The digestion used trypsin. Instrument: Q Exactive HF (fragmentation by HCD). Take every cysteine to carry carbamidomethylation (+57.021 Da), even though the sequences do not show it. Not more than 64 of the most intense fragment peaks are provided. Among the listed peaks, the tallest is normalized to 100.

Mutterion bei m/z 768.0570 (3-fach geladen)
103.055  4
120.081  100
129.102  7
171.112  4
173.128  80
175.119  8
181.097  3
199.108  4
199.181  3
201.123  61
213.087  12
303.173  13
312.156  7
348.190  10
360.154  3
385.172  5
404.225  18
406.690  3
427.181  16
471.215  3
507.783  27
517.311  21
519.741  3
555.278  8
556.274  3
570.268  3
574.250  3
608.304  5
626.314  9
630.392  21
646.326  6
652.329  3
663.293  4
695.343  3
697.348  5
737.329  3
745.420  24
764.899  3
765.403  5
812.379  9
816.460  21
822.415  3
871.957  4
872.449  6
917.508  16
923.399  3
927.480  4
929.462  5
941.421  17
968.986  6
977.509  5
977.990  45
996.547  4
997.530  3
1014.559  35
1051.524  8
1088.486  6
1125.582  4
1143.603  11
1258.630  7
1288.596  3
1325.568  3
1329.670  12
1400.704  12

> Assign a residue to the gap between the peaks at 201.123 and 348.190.
The step is 147.067; phenylalanine (F) has residue mass 147.068 and matches it.

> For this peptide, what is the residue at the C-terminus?
Arginine [R].

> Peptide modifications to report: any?
Modifications to report: none.

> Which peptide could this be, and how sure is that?
SLFPDVDKAADEPTADLLTQR - 99%

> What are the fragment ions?
imm(F) 120.08; int(PT-CO) 171.11; a2 173.13; y1 175.12; int(PT-H2O) 181.10; int(PT) 199.11; b2 201.12; int(PD) 213.09; int(PDV) 312.16; b3 348.19; int(FPD) 360.15; int(PTAD) 385.17; y3 404.23; int(PDVD) 427.18; y9++ 507.78; y4 517.31; int(PDVDK) 555.28; int(PDVDKA) 626.31; y5 630.39; y18+++ 652.33; y6 745.42; y14++ 764.90; y14++ isotope 765.40; y7 816.46; y15++ 822.42; y16++ 871.96; y8 917.51; y17++ 929.46; y18-H2O++ 968.99; y18++ 977.99; y9-H2O 996.55; y9-NH3 997.53; y9 1014.56; y19++ 1051.52; y10-H2O 1125.58; y10 1143.60; y11 1258.63; b12 1288.60; y12 1329.67; y13 1400.70